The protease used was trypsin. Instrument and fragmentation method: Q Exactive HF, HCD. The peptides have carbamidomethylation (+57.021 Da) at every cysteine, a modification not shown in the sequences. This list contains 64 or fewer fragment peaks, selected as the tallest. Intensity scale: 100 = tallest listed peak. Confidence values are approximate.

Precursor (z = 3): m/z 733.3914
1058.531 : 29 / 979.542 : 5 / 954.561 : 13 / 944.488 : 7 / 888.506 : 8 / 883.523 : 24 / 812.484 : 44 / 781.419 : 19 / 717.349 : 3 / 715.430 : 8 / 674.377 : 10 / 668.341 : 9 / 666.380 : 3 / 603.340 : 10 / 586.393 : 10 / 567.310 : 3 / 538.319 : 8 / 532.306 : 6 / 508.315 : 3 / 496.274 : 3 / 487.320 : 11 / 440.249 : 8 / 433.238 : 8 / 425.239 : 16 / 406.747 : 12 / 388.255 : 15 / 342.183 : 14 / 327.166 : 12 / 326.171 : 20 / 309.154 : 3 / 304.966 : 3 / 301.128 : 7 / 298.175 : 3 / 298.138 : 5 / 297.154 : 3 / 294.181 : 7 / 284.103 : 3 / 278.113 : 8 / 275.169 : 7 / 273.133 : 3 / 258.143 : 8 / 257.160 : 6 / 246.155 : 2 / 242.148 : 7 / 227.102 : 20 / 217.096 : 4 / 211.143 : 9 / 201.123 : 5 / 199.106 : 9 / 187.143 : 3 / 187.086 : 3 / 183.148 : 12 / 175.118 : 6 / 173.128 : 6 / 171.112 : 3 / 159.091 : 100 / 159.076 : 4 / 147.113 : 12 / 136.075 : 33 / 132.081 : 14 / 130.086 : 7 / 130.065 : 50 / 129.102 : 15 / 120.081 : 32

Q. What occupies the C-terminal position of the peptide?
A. K, lysine.

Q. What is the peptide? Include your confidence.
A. MPLPTQLYNWAAPEVVLQK (high, 99%)

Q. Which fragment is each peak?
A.
y1 147.113
y2 275.169
y3 388.255
y4 487.320
y5 586.393
y6 715.430
y7 812.484
y7^2 406.747
y8 883.523
y9 954.561
b3 342.183
b6 668.341
b7 781.419
b8 944.488
b9 1058.531
y1-18 129.102
y1-17 130.086
y2-18 257.160
y2-17 258.143
int PT-28 171.112
int PL-28 183.148
int PT 199.106
int PL 211.143
int PE 227.102
int QL 242.148
int NW-28 273.133
int YN 278.113
int APE 298.138
int NW 301.128
int PTQ-18 309.154
int PEV 326.171
int PTQ 327.166
int PEVV 425.239
int LPTQ 440.249
int PEVVL 538.319
int PEVVLQ 666.380
immonium Y 136.075
immonium W 159.091